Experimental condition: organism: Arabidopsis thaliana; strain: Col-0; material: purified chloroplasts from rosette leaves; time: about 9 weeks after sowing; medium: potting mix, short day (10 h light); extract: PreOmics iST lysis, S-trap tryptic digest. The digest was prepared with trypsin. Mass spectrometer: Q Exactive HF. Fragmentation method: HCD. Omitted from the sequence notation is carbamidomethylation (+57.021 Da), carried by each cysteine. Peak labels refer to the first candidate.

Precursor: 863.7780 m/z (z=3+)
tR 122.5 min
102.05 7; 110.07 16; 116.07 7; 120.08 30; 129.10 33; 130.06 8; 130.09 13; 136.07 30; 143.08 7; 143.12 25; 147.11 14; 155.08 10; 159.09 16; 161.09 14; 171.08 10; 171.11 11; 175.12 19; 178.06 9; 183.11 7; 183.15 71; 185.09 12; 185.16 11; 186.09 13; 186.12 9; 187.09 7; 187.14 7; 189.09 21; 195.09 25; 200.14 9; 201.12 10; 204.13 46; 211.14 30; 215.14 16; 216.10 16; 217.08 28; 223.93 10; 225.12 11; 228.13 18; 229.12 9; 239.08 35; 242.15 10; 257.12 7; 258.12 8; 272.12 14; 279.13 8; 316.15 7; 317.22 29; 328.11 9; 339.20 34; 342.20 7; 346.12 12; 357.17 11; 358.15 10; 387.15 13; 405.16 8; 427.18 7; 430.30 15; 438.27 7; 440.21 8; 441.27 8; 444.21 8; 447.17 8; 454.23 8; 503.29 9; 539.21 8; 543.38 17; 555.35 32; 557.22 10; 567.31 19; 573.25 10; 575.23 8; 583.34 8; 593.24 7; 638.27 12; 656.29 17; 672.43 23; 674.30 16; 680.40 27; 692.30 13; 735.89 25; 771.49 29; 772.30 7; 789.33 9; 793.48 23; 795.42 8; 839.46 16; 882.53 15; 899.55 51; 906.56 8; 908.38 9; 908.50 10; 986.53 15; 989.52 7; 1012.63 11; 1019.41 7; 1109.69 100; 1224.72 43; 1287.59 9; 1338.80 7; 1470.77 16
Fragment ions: 102.05 is Imm-E, 129.10 is y1-H2O, 130.09 is y1-NH3, 147.11 is y1, 161.09 is a2, 171.08 is b2-H2O, 186.12 is y2-H2O, 189.09 is b2, 204.13 is y2, 272.12 is b3-H2O, 316.15 is VTD internal, 317.22 is y3, 328.11 is TDE-H2O internal, 339.20 is PIQ internal, 342.20 is VEL internal, 346.12 is TDE internal, 357.17 is QVE internal, 405.16 is STTD internal, 430.30 is y4, 438.27 is PIQV internal, 440.21 is NLDP internal, 441.27 is y8-H2O²⁺, 444.21 is TNLD internal, 447.17 is TDET internal, 454.23 is DPIQ internal, 543.38 is y5, 555.35 is y10²⁺, 567.31 is PIQVE internal, 575.23 is b6-H2O, 593.24 is b6, 672.43 is y6, 674.30 is b7-H2O, 680.40 is PIQVEL internal, 692.30 is b7, 771.49 is y7, 882.53 is y8-NH3, 899.55 is y8, 908.38 is b9, 1012.63 is y9, 1019.41 is b10-H2O, 1109.69 is y10, 1224.72 is y11
Peptide: TSTTDSVTDETNLDPIQVELLLGK
How sure: almost certain, 98%
Close rivals: none
Elemental formula: C110H185N27O44; Theoretical neutral mass: 2588.3069 Da; Mass error: +2.0 ppm; Explained intensity: 49%; Bond coverage: 15 of 23; Observed mass: 2588.312 Da